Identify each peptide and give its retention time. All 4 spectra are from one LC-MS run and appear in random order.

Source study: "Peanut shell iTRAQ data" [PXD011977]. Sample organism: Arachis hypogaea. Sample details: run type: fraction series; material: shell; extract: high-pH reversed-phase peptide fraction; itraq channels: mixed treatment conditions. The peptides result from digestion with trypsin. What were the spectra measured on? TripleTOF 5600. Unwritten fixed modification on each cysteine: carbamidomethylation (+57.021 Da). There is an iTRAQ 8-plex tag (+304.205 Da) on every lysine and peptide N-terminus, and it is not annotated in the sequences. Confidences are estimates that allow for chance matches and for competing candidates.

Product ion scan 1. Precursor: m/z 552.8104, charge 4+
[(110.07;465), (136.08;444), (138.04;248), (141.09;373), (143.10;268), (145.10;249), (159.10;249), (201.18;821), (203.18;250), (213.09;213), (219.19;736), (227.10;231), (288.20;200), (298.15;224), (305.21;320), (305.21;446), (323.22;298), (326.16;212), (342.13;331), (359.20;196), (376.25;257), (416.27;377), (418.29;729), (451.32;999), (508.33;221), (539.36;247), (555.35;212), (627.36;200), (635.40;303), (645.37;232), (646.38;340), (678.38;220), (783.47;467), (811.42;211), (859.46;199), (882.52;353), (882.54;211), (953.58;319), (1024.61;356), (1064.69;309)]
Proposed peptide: LHVEVAAVPEDVGTAGAIR
Estimated confidence: 0.99
Labelled peaks:
418.29: b1
783.47: b4
110.07: immonium H
305.21: cleaved tag
416.27: y4
1024.61: b7
953.58: b6
645.37: y7
555.35: b2
882.54: b5
288.20: y2
627.36: y7-H2O
859.46: y9
Elution time: 24.2 minutes

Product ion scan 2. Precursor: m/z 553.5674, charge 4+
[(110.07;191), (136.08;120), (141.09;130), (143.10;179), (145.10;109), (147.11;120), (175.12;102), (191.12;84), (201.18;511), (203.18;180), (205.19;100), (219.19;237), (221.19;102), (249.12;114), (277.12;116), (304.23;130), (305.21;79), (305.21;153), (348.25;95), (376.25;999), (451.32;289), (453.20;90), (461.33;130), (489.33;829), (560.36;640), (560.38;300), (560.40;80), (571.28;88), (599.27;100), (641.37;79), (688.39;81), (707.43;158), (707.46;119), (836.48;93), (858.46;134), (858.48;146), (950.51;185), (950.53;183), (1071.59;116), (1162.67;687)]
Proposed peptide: ALAFENVPTRDEIK
Estimated confidence: 0.99
Labelled peaks:
376.25: b1
489.33: b2
1162.67: y7
560.36: b3
451.32: y1
950.53: b6
707.43: b4
305.21: cleaved tag
461.33: a2
277.12: internal-FE
249.12: internal-FE-CO
599.27: internal-PTRDE
348.25: a1
836.48: b5
688.39: y9++
Elution time: 22.4 minutes

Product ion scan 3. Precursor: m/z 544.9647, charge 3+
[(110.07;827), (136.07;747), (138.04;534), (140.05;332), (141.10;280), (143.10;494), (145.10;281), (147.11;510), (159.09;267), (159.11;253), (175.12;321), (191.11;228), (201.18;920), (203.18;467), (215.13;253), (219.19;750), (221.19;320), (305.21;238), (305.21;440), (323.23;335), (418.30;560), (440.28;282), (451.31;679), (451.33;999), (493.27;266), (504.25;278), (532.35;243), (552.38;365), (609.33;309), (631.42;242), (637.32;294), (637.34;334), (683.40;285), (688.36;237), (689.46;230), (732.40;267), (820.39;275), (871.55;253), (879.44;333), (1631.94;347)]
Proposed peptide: GMGSLEAMTK
Estimated confidence: 0.99
Labelled peaks:
451.33: y1
552.38: y2
637.34: b4
879.44: b6
609.33: a4
683.40: y3
732.40: b5-H2O
493.27: b2
Elution time: 20.4 minutes

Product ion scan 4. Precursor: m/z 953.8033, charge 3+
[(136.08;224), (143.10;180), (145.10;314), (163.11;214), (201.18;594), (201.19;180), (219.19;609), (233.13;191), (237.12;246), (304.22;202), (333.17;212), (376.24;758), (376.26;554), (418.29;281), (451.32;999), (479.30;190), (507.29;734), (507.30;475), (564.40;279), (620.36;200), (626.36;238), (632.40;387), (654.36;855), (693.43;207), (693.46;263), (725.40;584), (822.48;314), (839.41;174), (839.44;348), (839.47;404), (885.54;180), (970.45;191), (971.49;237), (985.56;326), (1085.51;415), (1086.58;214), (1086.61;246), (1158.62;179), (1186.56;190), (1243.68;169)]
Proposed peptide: AMFANMDTDNSGTITYEELK
Estimated confidence: 0.99
Labelled peaks:
451.32: y1
654.36: b3
507.29: b2
725.40: b4
1085.51: b7
839.44: b5
985.56: y5
822.48: y4
564.40: y2
693.46: y3
1086.61: y6
626.36: a3
136.08: immonium Y
479.30: a2
1186.56: b8
Elution time: 34.2 minutes